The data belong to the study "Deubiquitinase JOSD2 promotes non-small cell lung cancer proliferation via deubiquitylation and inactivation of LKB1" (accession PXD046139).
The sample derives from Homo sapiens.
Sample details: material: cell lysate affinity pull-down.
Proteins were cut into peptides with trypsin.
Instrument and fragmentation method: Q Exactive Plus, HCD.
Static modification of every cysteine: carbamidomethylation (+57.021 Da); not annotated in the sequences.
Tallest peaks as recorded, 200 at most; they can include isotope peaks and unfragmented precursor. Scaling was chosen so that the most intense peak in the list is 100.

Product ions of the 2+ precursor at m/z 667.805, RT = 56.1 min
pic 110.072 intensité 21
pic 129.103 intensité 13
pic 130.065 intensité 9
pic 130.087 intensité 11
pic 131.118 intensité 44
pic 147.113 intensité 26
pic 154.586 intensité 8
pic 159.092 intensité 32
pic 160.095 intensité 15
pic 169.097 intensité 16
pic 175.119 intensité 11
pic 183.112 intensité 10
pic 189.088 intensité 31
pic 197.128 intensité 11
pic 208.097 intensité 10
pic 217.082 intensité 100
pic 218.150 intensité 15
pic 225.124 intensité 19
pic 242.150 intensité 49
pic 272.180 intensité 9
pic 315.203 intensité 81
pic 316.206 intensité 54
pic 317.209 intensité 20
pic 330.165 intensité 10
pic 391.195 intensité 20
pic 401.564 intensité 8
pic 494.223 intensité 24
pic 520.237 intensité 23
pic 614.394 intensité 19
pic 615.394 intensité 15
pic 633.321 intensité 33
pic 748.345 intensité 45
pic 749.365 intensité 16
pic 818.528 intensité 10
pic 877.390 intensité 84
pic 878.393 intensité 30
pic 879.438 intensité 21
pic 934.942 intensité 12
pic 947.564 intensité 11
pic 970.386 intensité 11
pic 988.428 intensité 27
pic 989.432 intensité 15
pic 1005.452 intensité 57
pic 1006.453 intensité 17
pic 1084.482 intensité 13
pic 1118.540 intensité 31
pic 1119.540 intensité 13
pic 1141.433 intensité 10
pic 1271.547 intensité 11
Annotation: y1 = 175.119, a2 = 189.088, b2 = 217.082, int LQ = 242.150, b3 = 330.165, y3 = 391.195, y8-H2O 2+ = 494.223, y4 = 520.237, y5 = 633.321, y6 = 748.345, y7 = 877.390, y7 M+1 = 878.393, y8-NH3 = 988.428, y8-NH3 M+1 = 989.432, y8 = 1005.452, y8 M+1 = 1006.453, y9 = 1118.540, y9 M+1 = 1119.540
Candidate: SELQEDLESER
Conf.: 99%
Not ruled out: none found
Modified residues: none | Explained intensity: 52% | Protein: Myosin-9 (MYH9, P35579) | Residues: 1114-1124